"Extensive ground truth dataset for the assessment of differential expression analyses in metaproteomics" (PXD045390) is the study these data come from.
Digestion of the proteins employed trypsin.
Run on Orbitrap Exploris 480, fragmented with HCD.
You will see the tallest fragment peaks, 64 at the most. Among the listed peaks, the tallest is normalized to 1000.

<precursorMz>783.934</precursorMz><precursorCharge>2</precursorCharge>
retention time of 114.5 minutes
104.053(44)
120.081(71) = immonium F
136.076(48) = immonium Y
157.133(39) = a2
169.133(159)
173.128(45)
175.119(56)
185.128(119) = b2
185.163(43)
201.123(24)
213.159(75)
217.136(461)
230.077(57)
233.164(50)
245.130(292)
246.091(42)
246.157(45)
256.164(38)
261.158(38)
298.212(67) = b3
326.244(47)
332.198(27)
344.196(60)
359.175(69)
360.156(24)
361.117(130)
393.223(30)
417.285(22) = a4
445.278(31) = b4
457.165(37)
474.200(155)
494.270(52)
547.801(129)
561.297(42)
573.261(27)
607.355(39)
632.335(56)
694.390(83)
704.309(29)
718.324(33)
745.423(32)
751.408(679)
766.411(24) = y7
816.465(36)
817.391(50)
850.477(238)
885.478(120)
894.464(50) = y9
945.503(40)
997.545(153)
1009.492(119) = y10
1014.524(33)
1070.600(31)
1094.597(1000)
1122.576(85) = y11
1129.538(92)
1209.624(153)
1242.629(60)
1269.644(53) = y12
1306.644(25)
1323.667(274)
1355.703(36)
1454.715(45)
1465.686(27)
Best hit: IALFIDGANLYAASK, 0.90
PTMs: none | Backbone bonds with an ion: 6 of 14 | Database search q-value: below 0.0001 | Order not shown by the fragments: I1-A2, G7-A8, N9-K15
Apparently also in the isolation window: IMNDPFVGSLTFAR, charge 2, m/z 784.40; its peaks: y1 175.119, b2 245.130, y2 246.157, b3 359.175, y3 393.223, b4 474.200, y4 494.270, y5 607.355, y6 694.390, b6 718.324, y7 751.408, b7 817.391, y8 850.477, y9 997.545, y10 1094.597, y11 1209.624, y12 1323.667, y13 1454.715